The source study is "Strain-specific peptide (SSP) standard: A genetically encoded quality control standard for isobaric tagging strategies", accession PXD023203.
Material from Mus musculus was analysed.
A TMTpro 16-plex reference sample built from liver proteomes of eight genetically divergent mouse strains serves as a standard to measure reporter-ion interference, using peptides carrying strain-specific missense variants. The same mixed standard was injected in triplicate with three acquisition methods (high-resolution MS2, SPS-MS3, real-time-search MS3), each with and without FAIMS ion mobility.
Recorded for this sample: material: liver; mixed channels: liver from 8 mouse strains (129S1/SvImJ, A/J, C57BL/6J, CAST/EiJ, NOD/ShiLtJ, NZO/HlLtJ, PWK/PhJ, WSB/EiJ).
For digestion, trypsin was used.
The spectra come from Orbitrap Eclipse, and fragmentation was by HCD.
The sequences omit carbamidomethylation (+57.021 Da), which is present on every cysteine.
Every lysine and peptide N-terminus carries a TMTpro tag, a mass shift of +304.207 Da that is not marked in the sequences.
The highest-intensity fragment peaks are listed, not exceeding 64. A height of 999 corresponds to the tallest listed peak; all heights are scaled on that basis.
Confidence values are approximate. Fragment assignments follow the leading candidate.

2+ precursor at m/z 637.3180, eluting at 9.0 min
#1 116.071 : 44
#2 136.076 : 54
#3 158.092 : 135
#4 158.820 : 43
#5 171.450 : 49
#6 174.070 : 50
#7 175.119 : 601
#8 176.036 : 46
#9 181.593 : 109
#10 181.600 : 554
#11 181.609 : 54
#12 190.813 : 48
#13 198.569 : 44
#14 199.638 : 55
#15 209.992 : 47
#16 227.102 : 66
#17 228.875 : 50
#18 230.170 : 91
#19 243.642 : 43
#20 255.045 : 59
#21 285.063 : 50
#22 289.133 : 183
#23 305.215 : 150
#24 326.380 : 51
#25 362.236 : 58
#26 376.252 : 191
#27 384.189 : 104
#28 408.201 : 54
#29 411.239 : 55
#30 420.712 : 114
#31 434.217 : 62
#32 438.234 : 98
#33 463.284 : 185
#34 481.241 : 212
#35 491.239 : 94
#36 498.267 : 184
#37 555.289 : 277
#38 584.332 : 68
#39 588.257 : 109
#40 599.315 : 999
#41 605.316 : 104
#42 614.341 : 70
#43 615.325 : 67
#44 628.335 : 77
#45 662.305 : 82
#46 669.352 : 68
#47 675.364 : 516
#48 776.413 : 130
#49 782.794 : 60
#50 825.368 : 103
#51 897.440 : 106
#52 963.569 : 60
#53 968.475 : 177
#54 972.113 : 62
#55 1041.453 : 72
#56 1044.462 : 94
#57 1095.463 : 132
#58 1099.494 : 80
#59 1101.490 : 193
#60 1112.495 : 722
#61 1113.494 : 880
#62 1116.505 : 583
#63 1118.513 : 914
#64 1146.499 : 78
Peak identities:
* 175.12 = y1
* 289.13 = y2-NH3
* 968.48 = b8
* 305.22 = whole tag
* 158.09 = y1-NH3
* 588.26 = y6-NH3
* 897.44 = b7
* 825.37 = y8
* 491.24 = y5
* 662.31 = y7
* 669.35 = b4
* 584.33 = a3
* 434.22 = y4
* 362.24 = b1
* 136.08 = Y immonium
Putative IDs: {"GSYGNGGAMR": 0.99}
Chemical formula: C46[13C]7H85N15[15N]2O17S
Mass error: +0.7 ppm
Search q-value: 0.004
Residues the ladder does not order: none